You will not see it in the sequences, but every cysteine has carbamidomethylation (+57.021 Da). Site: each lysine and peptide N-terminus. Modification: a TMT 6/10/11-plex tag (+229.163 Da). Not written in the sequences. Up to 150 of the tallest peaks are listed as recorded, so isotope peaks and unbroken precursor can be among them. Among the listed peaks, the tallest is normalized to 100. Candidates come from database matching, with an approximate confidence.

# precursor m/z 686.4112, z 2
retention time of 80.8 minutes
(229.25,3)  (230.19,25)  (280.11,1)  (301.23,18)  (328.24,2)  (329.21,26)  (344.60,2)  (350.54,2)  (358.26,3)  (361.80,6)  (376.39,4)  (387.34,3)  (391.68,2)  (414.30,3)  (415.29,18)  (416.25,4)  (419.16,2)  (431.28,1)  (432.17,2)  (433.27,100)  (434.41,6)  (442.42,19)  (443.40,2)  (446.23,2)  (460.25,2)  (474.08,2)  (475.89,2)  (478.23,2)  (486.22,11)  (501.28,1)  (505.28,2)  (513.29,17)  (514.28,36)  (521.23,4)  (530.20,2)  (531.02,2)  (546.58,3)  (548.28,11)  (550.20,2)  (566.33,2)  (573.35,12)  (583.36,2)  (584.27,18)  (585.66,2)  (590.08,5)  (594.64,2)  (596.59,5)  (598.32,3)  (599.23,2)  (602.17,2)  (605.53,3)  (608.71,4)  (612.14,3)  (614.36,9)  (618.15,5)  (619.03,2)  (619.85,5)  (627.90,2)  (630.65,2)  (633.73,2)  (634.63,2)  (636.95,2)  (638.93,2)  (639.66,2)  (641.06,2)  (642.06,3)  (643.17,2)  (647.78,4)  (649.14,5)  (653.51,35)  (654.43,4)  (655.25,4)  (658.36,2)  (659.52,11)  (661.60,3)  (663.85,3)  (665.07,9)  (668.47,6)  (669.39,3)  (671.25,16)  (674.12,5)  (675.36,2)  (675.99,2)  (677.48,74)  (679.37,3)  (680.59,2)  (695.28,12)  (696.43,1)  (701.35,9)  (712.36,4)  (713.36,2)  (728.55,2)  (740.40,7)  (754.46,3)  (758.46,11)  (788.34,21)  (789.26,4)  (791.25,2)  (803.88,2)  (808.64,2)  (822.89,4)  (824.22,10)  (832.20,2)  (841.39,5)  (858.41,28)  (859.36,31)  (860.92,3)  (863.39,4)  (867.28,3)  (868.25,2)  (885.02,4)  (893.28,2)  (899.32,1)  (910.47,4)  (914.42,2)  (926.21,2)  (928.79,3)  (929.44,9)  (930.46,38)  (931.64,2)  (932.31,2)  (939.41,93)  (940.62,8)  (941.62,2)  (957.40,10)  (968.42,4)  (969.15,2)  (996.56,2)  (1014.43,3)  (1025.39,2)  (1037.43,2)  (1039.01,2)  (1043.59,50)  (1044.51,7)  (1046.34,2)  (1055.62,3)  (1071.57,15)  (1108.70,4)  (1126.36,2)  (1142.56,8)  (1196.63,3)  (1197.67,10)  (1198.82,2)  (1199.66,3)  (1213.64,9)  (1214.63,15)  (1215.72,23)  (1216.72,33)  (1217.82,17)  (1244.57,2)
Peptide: VLAASSPISAAR, 99%
Modifications: only the fixed ones
Chemical formula: C57[13C]4H107N16[15N]O18
Theoretical neutral mass: 1370.8085 Da
Error: -0.4 ppm
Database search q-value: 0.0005
Source protein: Pre-mRNA-processing factor 39 (PAPYR_997, A0ABQ8UTA6)
Location: 436-447
Organism: Paratrimastix pyriformis
Measured neutral mass: 1370.808 Da
Peaks accounted for: 677.48: prec-18^2 | 1043.59: y11 | 930.46: y10 | 859.36: y9 | 329.21: b1 | 788.34: y8 | 442.42: b2 | 584.27: b4 | 301.23: a1 | 513.29: b3 | 671.25: b5 | 758.46: b6 | 1197.67: b11 | 614.36: y6 | 701.35: y7 | 740.40: b6-18 | 1044.51: y11 M+1 | 841.39: y9-18 | 789.26: y8 M+1 | 1055.62: b9 | 414.30: a2 | 931.64: y10 M+1 | 443.40: b2 M+1 | 1198.82: b11 M+1

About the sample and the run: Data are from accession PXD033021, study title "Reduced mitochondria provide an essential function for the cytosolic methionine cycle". Organism: Paratrimastix pyriformis. The sample: material: cells; tmt channels: differential centrifugation subcellular fractions (LOPIT). The protease here was trypsin. Which instrument and fragmentation? Orbitrap Fusion and CID. The fragment scans are low resolution (about ±0.5 m/z).